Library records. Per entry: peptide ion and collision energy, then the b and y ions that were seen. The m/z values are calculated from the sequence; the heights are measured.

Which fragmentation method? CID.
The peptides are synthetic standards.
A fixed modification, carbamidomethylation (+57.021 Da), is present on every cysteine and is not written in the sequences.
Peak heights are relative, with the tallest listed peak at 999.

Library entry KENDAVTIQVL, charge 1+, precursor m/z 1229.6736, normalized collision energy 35
359.229	9	y3
372.188	2	b3
472.313	9	y4
487.215	61	b4
558.252	41	b5
573.361	1	y5
657.320	284	b6
672.429	3	y6
743.466	46	y7
758.368	121	b7
858.493	3	y8
871.452	660	b8
972.536	3	y9
999.511	346	b9
1098.579	999	b10

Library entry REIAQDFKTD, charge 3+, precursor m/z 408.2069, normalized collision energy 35
134.045	43	y1
182.097	2	y3 2+
200.121	85	b3 2+
235.640	290	b4 2+
255.632	42	y4 2+
286.151	167	b2
299.669	778	b5 2+
313.145	168	y5 2+
357.182	290	b6 2+
363.187	124	y3
377.174	364	y6 2+
399.235	690	b3
430.717	49	b7 2+
469.235	11	y8 2+
470.272	912	b4
494.764	25	b8 2+
510.256	372	y4
533.756	3	y9 2+
545.288	145	b9 2+
598.331	115	b5
625.283	999	y5
713.358	33	b6
753.341	51	y6
824.378	2	y7
860.426	9	b7

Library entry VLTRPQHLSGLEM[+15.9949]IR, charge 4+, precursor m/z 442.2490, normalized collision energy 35
144.605	1	y2 2+
175.119	35	y1
213.160	88	b2
218.123	21	y3 2+
235.658	4	b4 2+
278.164	1	b7 3+
282.644	33	y4 2+
284.184	2	b5 2+
288.203	72	y2
314.207	2	b3
339.186	20	y5 2+
344.870	43	b9 3+
357.859	14	y9 3+
363.877	16	b10 3+
367.697	30	y6 2+
401.572	37	b11 3+
411.213	29	y7 2+
416.743	19	b7 2+
432.896	15	y11 3+
435.238	154	y3
444.586	1	b12 3+
467.755	14	y8 2+
470.309	2	b4
473.285	21	b8 2+
484.930	8	y12 3+
493.598	82	b13 3+
516.801	37	b9 2+
518.612	999	y13 3+
531.292	7	b14 3+
536.284	47	y9 2+
545.312	168	b10 2+
556.307	353	y14 3+
564.281	113	y4
567.361	3	b5
600.314	3	y10 2+
601.854	109	b11 2+
648.840	8	y11 2+
666.375	71	b12 2+
677.365	3	y5
695.420	1	b6
726.891	1	y12 2+
734.387	20	y6
739.893	25	b13 2+
777.414	1	y13 2+
796.435	1	b14 2+
821.419	11	y7
832.479	1	b7
833.956	1	y14 2+
934.503	1	y8
945.563	1	b8
1071.562	1	y9

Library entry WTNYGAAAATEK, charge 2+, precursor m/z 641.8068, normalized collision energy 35
276.155	30	y2
288.134	197	b2
331.179	1	y7 2+
377.203	148	y3
402.177	99	b3
441.222	11	y9 2+
448.240	198	y4
498.243	28	y10 2+
519.277	257	y5
565.241	252	b4
590.314	372	y6
622.262	55	b5
661.352	178	y7
693.299	61	b6
718.373	999	y8
764.336	30	b7
835.373	28	b8
881.436	388	y9
906.410	41	b9
995.479	945	y10
1007.458	17	b10
1096.527	129	y11
1136.501	24	b11

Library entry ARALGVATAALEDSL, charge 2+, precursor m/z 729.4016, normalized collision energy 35
219.134	31	y2
228.146	22	b2
299.183	37	b3
334.161	89	y3
370.724	5	b8 2+
406.243	17	b9 2+
412.267	171	b4
441.761	73	b10 2+
463.203	220	y4
469.288	68	b5
498.303	102	b11 2+
562.825	196	b12 2+
568.357	691	b6
576.288	455	y5
620.338	501	b13 2+
639.394	440	b7
647.325	403	y6
663.854	918	b14 2+
718.362	139	y7
740.441	311	b8
811.478	744	b9
819.409	271	y8
882.516	908	b10
890.447	447	y9
989.515	26	y10
995.600	999	b11
1046.536	158	y11
1124.642	516	b12
1159.620	44	y12
1230.658	53	y13
1239.669	157	b13
1326.701	11	b14

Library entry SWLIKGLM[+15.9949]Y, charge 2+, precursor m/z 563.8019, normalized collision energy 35
182.081	110	y1
274.119	666	b2
314.162	1	y5 2+
329.117	194	y2
343.205	4	b6 2+
387.203	397	b3
427.246	35	y7 2+
442.201	16	y3
473.265	312	b8 2+
499.222	183	y4
500.287	310	b4
520.286	72	y8 2+
627.317	367	y5
628.382	144	b5
685.403	12	b6
740.401	564	y6
798.487	198	b7
853.485	999	y7
945.523	323	b8
1039.564	1	y8

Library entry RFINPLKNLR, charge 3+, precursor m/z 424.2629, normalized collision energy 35
152.592	1	b2 2+
175.119	37	y1
201.627	2	y3 2+
209.134	4	b3 2+
265.674	51	y4 2+
266.156	51	b4 2+
288.203	35	y2
304.177	26	b2
314.682	82	b5 2+
322.216	6	y5 2+
370.742	176	y6 2+
371.224	117	b6 2+
402.246	400	y3
417.261	69	b3
427.764	3	y7 2+
435.271	6	b7 2+
484.306	14	y8 2+
492.293	19	b8 2+
530.341	778	y4
531.304	999	b4
548.835	18	b9 2+
557.840	47	y9 2+
628.357	11	b5
643.425	50	y5
740.478	34	y6
741.441	120	b6
854.521	5	y7
869.536	4	b7
967.605	1	y8
983.578	1	b8
1114.673	1	y9

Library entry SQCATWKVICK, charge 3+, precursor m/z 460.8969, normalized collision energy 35
147.113	12	y1
154.075	4	y2 2+
216.098	193	b2
260.152	23	y4 2+
307.143	17	y2
324.199	24	y5 2+
376.129	25	b3
417.239	39	y6 2+
420.228	32	y3
431.697	116	b7 2+
447.166	24	b4
467.763	18	y7 2+
481.232	4	b8 2+
503.281	130	y8 2+
519.296	46	y4
537.774	9	b9 2+
548.213	12	b5
583.296	999	y9 2+
617.789	22	b10 2+
647.326	233	y10 2+
647.391	233	y5
734.293	12	b6
833.470	3	y6
862.388	7	b7
934.518	1	y7
961.456	1	b8
1074.540	1	b9

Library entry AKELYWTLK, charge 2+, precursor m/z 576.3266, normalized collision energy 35
200.139	135	b2
260.197	20	y2
329.182	100	b3
355.697	2	y5 2+
361.245	53	y3
396.208	1	b6 2+
442.266	80	b4
503.274	5	b8 2+
540.808	171	y8 2+
547.324	155	y4
605.329	59	b5
710.387	312	y5
791.409	45	b6
823.471	388	y6
892.456	33	b7
952.514	999	y7
1005.540	75	b8
1080.609	2	y8

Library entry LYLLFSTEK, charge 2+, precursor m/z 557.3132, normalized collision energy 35
276.155	19	y2
277.155	389	b2
377.203	38	y3
390.239	277	b3
419.239	21	y7 2+
464.235	140	y4
500.771	15	y8 2+
503.323	191	b4
611.304	452	y5
650.391	77	b5
724.388	406	y6
737.423	25	b6
837.472	999	y7
838.471	378	b7
967.513	17	b8
1000.535	34	y8

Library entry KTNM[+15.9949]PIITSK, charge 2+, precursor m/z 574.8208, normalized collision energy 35
230.150	54	b2
234.145	289	y2
281.184	46	y5 2+
335.193	705	y3
344.193	40	b3
351.186	25	b6 2+
403.228	52	y7 2+
448.277	295	y4
458.252	108	b8 2+
460.250	103	y8 2+
491.228	140	b4
501.768	151	b9 2+
510.773	563	y9 2+
561.361	195	y5
588.281	29	b5
658.413	884	y6
701.365	218	b6
805.449	191	y7
814.449	534	b7
915.497	341	b8
919.492	384	y8
1002.529	393	b9
1020.539	999	y9

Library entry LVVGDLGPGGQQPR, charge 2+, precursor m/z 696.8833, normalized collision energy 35
213.160	36	b2
272.172	182	y2
312.228	31	b3
369.250	16	b4
370.196	27	y7 2+
398.707	31	y8 2+
400.230	95	y3
455.249	28	y9 2+
484.277	90	b5
512.762	12	y10 2+
528.289	38	y4
541.273	94	y11 2+
585.310	104	y5
597.361	285	b6
640.341	32	y13 2+
642.332	30	y6
654.382	289	b7
739.385	791	y7
751.435	6	b8
796.406	999	y8
808.456	42	b9
865.478	20	b10
909.490	230	y9
993.536	66	b11
1024.517	79	y10
1081.538	224	y11
1121.595	159	b12
1180.607	96	y12
1218.648	6	b13
1279.675	1	y13

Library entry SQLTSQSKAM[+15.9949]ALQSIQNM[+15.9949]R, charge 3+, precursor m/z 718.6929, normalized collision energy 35
216.098	87	b2
282.632	13	y4 2+
322.154	54	y2
329.182	111	b3
339.174	17	y5 2+
430.230	82	b4
436.197	385	y3
446.719	102	y7 2+
466.246	28	b9 2+
503.261	67	y8 2+
517.262	46	b5
538.779	29	y9 2+
539.763	52	b10 2+
564.256	782	y4
575.282	249	b11 2+
612.297	70	y10 2+
631.824	711	b12 2+
645.320	159	b6
647.816	88	y11 2+
677.340	422	y5
695.853	831	b13 2+
711.863	45	y12 2+
732.352	71	b7
739.369	282	b14 2+
755.379	239	y13 2+
764.372	805	y6
795.911	382	b15 2+
860.447	654	b8
862.925	439	y15 2+
892.431	758	y7
916.962	189	b17 2+
931.484	91	b9
969.990	999	y17 2+
1005.515	77	y8
1034.020	14	y18 2+
1076.552	50	y9
1078.520	55	b10
1149.557	74	b11
1223.587	11	y10
1262.641	106	b12
1294.624	4	y11
1390.699	25	b13
1477.732	6	b14
1509.751	3	y13
1590.816	3	b15